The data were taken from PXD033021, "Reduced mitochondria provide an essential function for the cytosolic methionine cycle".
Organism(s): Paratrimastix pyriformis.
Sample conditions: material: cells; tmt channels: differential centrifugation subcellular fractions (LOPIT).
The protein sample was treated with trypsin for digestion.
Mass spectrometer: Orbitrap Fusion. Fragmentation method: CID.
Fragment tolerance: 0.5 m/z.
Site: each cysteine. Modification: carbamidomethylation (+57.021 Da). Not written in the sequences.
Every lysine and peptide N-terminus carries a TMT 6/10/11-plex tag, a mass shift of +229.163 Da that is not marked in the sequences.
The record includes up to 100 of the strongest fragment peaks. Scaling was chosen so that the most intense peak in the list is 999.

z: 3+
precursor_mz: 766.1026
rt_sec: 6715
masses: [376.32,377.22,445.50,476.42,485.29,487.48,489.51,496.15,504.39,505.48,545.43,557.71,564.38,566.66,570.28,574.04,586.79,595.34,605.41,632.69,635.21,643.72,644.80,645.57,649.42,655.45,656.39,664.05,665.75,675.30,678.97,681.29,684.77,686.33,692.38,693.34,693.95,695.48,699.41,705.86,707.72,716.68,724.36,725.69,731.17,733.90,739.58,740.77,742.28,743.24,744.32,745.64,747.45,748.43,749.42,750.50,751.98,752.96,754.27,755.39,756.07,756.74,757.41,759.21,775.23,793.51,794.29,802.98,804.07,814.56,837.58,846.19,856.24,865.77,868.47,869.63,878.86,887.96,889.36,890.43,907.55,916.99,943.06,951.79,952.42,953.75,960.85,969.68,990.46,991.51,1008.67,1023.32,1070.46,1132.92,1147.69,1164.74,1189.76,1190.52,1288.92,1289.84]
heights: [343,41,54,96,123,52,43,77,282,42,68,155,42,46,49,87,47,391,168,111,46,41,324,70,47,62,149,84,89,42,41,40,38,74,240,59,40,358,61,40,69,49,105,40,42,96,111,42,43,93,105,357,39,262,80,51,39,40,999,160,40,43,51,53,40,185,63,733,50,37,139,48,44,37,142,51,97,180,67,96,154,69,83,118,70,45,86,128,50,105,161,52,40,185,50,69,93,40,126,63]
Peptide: AVGLANLTYGVTNTSTQK (confidence 0.99)
Modifications: only the fixed ones
Mass error: +0.9 ppm
Matched intensity: 42%
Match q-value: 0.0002
From protein: Glycerophosphodiesterase GDE1 (PAPYR_4997, A0ABQ8UIZ0)
Position in protein: 641-658
Taxon: Paratrimastix pyriformis
Measured neutral mass: 2295.286 Da
Labelled peaks: y1 376.32, y1 isotope 377.22, y2 504.39, y2 isotope 505.48, b4 570.28, y9-H2O++ 574.04, b10++ 595.34, y3 605.41, b11++ 644.80, y4 692.38, y4 isotope 693.34, b12++ 695.48, y5 793.51, b14++ 802.98, b15-H2O++ 837.58, b7 868.47, b7 isotope 869.63, y6-NH3 890.43, y6 907.55, b8 969.68, y7-NH3 991.51, y7 1008.67, y9 1164.74, b10 1189.76, b11 1288.92, b11 isotope 1289.84